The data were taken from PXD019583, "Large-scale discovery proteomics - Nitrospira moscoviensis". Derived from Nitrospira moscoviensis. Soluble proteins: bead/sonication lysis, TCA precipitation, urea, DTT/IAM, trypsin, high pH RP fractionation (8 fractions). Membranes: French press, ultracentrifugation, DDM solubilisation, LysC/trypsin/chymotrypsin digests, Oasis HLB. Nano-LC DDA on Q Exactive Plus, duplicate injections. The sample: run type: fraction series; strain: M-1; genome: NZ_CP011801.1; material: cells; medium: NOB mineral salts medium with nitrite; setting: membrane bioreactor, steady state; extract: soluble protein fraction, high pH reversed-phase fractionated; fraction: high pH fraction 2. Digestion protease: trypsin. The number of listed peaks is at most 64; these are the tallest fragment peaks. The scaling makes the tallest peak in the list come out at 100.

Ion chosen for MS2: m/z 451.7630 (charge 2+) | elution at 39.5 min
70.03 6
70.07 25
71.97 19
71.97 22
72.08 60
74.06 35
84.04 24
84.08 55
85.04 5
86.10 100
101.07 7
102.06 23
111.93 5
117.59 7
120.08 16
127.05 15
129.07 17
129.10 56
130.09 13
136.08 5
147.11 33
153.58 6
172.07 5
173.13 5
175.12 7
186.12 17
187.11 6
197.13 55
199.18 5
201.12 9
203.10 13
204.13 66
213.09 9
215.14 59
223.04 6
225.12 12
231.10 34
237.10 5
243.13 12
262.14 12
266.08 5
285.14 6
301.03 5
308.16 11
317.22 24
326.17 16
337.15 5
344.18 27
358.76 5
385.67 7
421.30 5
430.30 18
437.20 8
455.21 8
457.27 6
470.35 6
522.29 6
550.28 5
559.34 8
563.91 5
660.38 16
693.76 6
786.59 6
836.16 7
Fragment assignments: {"147.11": "y1", "204.13": "y2", "317.22": "y3", "430.30": "y4", "559.34": "y5", "660.38": "y6", "243.13": "b2", "344.18": "b3", "129.10": "y1-18", "130.09": "y1-17", "186.12": "y2-18", "187.11": "y2-17", "225.12": "b2-18", "326.17": "b3-18", "455.21": "b4-18", "102.06": "a1", "215.14": "a2", "457.27": "internal ITEL", "74.06": "immonium T", "84.04": "immonium E-18", "84.08": "immonium K-17", "86.10": "immonium L/I"}
Match: EITELIGK, confident, 99%
Modifications: none; Chemical formula: C40H71N9O14; Monoisotopic mass: 901.5120 Da; Precursor mass error: -0.7 ppm; Explained intensity: 57%; Source protein: cysteine synthase (cysK, A0A0K2GDY0); Location: 8-15; Residues whose order the peaks leave open: E1-I2